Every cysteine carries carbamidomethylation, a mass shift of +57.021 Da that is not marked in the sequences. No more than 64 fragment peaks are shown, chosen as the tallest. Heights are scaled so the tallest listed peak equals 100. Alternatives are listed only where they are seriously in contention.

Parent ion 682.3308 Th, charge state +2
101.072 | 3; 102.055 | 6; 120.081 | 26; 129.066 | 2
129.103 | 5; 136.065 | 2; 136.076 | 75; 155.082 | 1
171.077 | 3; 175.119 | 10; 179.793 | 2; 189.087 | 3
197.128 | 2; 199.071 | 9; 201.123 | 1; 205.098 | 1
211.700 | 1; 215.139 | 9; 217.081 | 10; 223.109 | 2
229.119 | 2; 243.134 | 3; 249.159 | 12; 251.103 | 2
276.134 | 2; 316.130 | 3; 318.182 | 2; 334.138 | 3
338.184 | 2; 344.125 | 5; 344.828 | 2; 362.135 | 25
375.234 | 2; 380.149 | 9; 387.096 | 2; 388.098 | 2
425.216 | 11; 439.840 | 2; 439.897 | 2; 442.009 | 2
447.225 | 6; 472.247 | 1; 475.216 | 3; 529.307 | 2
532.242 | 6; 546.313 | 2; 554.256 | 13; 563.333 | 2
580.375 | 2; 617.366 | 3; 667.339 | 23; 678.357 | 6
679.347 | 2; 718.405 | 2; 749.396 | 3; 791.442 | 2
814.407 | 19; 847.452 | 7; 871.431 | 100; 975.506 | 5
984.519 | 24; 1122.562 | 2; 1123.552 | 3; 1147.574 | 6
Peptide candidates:
1. ESYIGFIESYR (firm, 99%)
Elemental formula: C63H90N14O20 | Theoretical neutral mass: 1362.6456 Da | Mass error: +1.1 ppm | Protein: Dipeptidyl peptidase 3 (DPP3, Q9NY33) | Protein positions: 309-319 | Species: Homo sapiens | Neutral mass: 1362.647 Da | Residues the ladder does not order: E1-S2
Marked peaks:
102.055	a1+
120.081	immonium F
136.076	immonium Y
175.119	y1+
189.087	a2+
199.071	b2-H2O+
205.098	internal GF
215.139	internal IE-CO
217.081	b2+
223.109	internal SY-CO
243.134	internal IE
251.103	internal SY
318.182	internal IGF
338.184	y2+
362.135	b3-H2O+
380.149	b3+
425.216	y3+
447.225	internal GFIE
475.216	b4-H2O+
532.242	b5-H2O+
554.256	y4+
667.339	y5+
814.407	y6+
871.431	y7+
984.519	y8+
1147.574	y9+

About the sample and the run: Organism of origin: Homo sapiens. Sample conditions: run type: fraction series; strain: Hep3B; material: cells; health: hepatocellular carcinoma; method: Q Exactive, data-dependent LC-MS/MS; fraction: fraction 6. The spectra were recorded with HCD fragmentation.